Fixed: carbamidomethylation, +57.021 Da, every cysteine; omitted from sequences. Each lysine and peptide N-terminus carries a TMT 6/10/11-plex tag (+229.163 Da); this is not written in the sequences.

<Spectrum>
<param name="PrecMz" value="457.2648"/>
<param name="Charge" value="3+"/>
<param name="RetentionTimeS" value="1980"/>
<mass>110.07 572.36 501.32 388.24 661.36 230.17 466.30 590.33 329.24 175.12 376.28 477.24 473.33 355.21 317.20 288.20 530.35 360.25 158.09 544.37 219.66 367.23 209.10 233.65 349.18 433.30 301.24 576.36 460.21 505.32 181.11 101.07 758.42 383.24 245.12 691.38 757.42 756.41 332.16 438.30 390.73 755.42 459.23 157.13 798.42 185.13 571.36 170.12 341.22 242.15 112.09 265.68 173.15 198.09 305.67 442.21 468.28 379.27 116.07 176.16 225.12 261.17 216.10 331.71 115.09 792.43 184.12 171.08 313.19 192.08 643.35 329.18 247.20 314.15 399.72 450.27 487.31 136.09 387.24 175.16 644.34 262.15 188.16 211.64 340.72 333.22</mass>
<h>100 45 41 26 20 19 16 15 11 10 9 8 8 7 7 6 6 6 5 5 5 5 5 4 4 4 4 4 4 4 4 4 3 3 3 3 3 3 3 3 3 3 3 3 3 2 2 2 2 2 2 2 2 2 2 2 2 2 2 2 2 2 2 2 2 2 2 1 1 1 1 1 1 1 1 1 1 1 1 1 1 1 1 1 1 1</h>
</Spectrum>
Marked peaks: 110.07 [immonium H], 572.36 [b4], 501.32 [b3], 388.24 [b2], 661.36 [y6], 230.17 [whole tag], 590.33 [y5], 175.12 [y1], 477.24 [y4], 473.33 [a3], 355.21 [b5++], 317.20 [b1], 360.25 [a2], 158.09 [y1-NH3], 544.37 [a4], 209.10 [internal AH], 349.18 [y3], 460.21 [y4-NH3], 181.11 [internal AH-CO], 101.07 [immonium Q], 245.12 [y2-NH3], 332.16 [y3-NH3], 390.73 [b6++], 459.23 [y4-H2O], 157.13 [internal AL-CO], 798.42 [y7], 185.13 [internal AL], 242.15 [internal LQ], 112.09 [immonium R-NH3], 198.09 [internal QS-H2O], 216.10 [internal QS], 313.19 [internal ALQ], 643.35 [y6-H2O], 329.18 [internal LQS], 399.72 [y7++], 644.34 [y6-NH3], 262.15 [y2]
Top candidate: SALAHALQSSR (0.99)
Modifications: only the fixed ones | Formula: C55[13C]4H101N18[15N]O18 | Error: +3.6 ppm | Intensity explained: 72% | Cleavages seen: 10 of 10 | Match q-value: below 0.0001 | Observed mass: 1368.773 Da | Residues whose order the peaks leave open: none

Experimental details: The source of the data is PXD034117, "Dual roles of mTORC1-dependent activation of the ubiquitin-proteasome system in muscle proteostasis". The origin of the sample is Mus musculus. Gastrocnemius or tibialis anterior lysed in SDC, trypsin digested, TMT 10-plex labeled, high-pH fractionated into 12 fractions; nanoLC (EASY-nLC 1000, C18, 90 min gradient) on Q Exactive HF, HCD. The sample: material: skeletal muscle. The protein sample was treated with trypsin for digestion. The spectra were recorded on Q Exactive HF.